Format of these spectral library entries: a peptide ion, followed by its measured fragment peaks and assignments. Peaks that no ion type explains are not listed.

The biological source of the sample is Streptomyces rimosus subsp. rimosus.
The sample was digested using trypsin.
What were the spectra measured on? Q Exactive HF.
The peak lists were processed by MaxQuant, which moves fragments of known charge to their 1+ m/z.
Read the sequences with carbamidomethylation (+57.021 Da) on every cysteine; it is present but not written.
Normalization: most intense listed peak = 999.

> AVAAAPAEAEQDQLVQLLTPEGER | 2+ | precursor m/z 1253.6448
175.120 73 y1
214.119 68 internal AAA
240.134 21 internal AAP
242.151 169 b3
285.192 58 a4
298.141 82 internal PAE
304.162 11 y2
311.173 11 internal AAAP
313.188 225 b4
356.230 67 a5
361.185 90 y3
369.178 82 internal APAE
384.225 90 b5
481.280 14 b6
498.222 61 internal PAEAE
569.265 29 y5-H2O
570.255 33 y5-NH3
587.280 754 y5
626.280 55 internal PAEAEQ
671.306 11 y6-NH3
681.356 42 b8
688.328 479 y6
752.397 19 b9
784.387 12 y7-NH3
801.412 239 y7
914.498 207 y8
1024.540 26 y9-H2O
1042.555 345 y9
1097.564 23 y20 2+
1141.624 228 y10
1382.768 149 y12
1464.731 23 b15
1497.793 151 y13
1608.834 29 y14-NH3
1625.849 138 y14
1754.897 180 y15
1825.937 235 y16
1936.953 25 y17-H2O
1954.977 102 y17
2105.063 32 y19-H2O
2123.058 999 y19
2194.092 74 y20
Chance of being right: 99%